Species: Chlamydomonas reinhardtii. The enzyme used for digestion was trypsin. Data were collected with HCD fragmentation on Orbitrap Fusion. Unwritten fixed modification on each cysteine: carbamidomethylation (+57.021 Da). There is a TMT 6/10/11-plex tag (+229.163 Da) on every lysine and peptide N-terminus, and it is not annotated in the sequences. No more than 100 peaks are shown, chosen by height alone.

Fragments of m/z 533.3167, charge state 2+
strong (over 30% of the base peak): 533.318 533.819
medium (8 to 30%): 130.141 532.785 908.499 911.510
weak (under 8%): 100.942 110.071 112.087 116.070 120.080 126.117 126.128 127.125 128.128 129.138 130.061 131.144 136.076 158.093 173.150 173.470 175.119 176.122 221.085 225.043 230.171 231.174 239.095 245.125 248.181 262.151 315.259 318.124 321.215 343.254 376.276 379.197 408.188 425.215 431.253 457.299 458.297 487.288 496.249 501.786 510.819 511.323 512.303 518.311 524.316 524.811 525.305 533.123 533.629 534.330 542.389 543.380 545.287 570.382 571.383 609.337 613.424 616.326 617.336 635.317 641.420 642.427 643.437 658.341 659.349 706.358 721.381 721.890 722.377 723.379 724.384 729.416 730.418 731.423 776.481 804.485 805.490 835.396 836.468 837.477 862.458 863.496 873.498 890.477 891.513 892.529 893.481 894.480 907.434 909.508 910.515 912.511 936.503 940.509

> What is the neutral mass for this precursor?
1064.619 Da = 2 × (m/z − 1.00728).

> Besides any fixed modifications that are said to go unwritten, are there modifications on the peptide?
No modifications to list.

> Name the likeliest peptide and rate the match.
{"INLAYSR": 0.99}

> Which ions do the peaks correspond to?
m/z 533.318: parent 2+
m/z 533.819: parent 2+ iso1
m/z 130.141: reporter
m/z 641.420: b4
m/z 126.128: reporter
m/z 127.125: reporter
m/z 175.119: y1
m/z 230.171: tag ion
m/z 723.379: y6
m/z 804.485: b5
m/z 570.382: b3
m/z 642.427: b4 iso1
m/z 524.316: parent-H2O 2+
m/z 136.076: Imm-Y
m/z 891.513: b6
m/z 245.125: y2-NH3
m/z 457.299: b2
m/z 343.254: b1
m/z 805.490: b5 iso1
m/z 724.384: y6 iso1
m/z 315.259: a1
m/z 158.093: y1-NH3
m/z 408.188: y3-NH3
m/z 609.337: y5
m/z 542.389: a3
m/z 496.249: y4
m/z 112.087: Imm-R-NH3
m/z 571.383: b3 iso1
m/z 613.424: a4
m/z 131.144: reporter
m/z 262.151: y2
m/z 129.138: reporter
m/z 873.498: b6-H2O
m/z 706.358: y6-NH3
m/z 128.128: reporter
m/z 425.215: y3
m/z 231.174: tag ion iso1
m/z 176.122: y1 iso1
m/z 126.117: reporter

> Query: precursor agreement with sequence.
The error is +0.7 ppm, given a calculated m/z of 533.3163.

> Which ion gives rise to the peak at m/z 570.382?
m/z 570.382: b3, the first 3 residues (INL), charge 1+.